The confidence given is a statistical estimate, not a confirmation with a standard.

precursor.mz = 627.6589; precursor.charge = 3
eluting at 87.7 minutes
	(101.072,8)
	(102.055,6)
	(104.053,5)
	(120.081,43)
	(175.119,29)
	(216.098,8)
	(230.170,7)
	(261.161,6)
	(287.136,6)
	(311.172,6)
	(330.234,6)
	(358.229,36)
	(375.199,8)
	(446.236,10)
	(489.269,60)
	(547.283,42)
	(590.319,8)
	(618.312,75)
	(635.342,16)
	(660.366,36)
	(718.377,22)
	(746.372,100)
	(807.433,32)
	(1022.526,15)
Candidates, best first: {"[TMT6plex]-QMEQISQFLTAAER": 0.99}
Modified residues: a TMT 6/10/11-plex tag on the N-terminus
Formula: C78[13C]4H134N21[15N]O26S
Calculated mass: 1879.9665 Da
Matched intensity: 96%
Backbone bonds with an ion: 11 of 13
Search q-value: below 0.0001
Source protein: Transgelin (tagln2, Q6TGT5)
Location: 88-101
Species: Danio rerio
Order not shown by the fragments: S6-Q7, A12-E13
Annotated peaks:
m/z 746.37: b4
m/z 618.31: b3
m/z 489.27: b2
m/z 120.08: imm F
m/z 547.28: y5
m/z 358.23: b1
m/z 660.37: y6
m/z 807.43: y7
m/z 175.12: y1
m/z 718.38: a4
m/z 1022.53: y9
m/z 446.24: y4
m/z 101.07: imm Q
m/z 216.10: SQ internal
m/z 590.32: a3
m/z 375.20: y3
m/z 230.17: tag ion
m/z 102.06: imm E
m/z 287.14: y2-NH3
m/z 330.23: a1
m/z 261.16: FL internal
m/z 104.05: imm M

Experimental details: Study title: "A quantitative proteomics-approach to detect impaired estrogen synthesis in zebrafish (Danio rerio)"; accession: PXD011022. Sample: Danio rerio. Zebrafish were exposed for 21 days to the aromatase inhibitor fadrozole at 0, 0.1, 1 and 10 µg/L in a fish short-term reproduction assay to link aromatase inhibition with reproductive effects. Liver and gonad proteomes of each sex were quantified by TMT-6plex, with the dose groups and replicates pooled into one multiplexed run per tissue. The sample: material: testis; time: 21 days exposure. Protease used: trypsin. Acquisition instrument: Q Exactive.